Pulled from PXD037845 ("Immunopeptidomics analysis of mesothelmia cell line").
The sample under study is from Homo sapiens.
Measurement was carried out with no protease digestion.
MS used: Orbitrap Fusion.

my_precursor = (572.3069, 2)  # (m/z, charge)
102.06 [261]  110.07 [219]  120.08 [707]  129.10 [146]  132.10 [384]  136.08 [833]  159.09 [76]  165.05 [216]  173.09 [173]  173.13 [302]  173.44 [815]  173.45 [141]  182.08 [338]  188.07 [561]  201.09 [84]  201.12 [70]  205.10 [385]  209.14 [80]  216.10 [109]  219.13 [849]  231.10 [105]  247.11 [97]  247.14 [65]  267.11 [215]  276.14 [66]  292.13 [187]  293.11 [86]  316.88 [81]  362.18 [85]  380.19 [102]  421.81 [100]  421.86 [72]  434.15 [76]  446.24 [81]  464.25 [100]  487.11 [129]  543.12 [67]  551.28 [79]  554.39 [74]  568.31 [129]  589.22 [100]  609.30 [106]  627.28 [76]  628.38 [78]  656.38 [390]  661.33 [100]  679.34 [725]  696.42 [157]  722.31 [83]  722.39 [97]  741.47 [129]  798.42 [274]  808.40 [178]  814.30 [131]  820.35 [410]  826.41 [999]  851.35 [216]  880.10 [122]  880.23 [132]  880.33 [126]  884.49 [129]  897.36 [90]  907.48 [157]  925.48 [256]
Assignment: KAYTSQFVSL
Match probability: 99%
Calculated monoisotopic mass: 1142.5972 Da | Precursor error: +1.8 ppm | Share of listed intensity explained: 40% | Cleavages seen: 6 of 9 | Protein: Glutamine--fructose-6-phosphate aminotransferase [isomerizing] 1 (GFPT1, Q06210) | Species: Homo sapiens | Precursor neutral mass: 1142.599 Da | Order not shown by the fragments: K1-T4
Interpreted peaks:
102.06 [261][unassigned]  110.07 [219][unassigned]  120.08 [707][imm F]  129.10 [146][unassigned]  132.10 [384][y1]  136.08 [833][imm Y]  159.09 [76][unassigned]  165.05 [216][unassigned]  173.09 [173][unassigned]  173.13 [302][unassigned]  173.44 [815][unassigned]  173.45 [141][unassigned]  182.08 [338][unassigned]  188.07 [561][unassigned]  201.09 [84][unassigned]  201.12 [70][y2-H2O]  205.10 [385][unassigned]  209.14 [80][unassigned]  216.10 [109][unassigned]  219.13 [849][y2]  231.10 [105][unassigned]  247.11 [97][unassigned]  247.14 [65][unassigned]  267.11 [215][unassigned]  276.14 [66][unassigned]  292.13 [187][unassigned]  293.11 [86][unassigned]  316.88 [81][unassigned]  362.18 [85][unassigned]  380.19 [102][unassigned]  421.81 [100][unassigned]  421.86 [72][unassigned]  434.15 [76][unassigned]  446.24 [81][b4-H2O]  464.25 [100][b4]  487.11 [129][unassigned]  543.12 [67][unassigned]  551.28 [79][b5]  554.39 [74][unassigned]  568.31 [129][unassigned]  589.22 [100][unassigned]  609.30 [106][unassigned]  627.28 [76][unassigned]  628.38 [78][unassigned]  656.38 [390][unassigned]  661.33 [100][b6-H2O]  679.34 [725][b6]  696.42 [157][unassigned]  722.31 [83][unassigned]  722.39 [97][unassigned]  741.47 [129][unassigned]  798.42 [274][a7]  808.40 [178][b7-H2O]  814.30 [131][unassigned]  820.35 [410][unassigned]  826.41 [999][b7]  851.35 [216][unassigned]  880.10 [122][unassigned]  880.23 [132][unassigned]  880.33 [126][unassigned]  884.49 [129][unassigned]  897.36 [90][unassigned]  907.48 [157][unassigned]  925.48 [256][b8]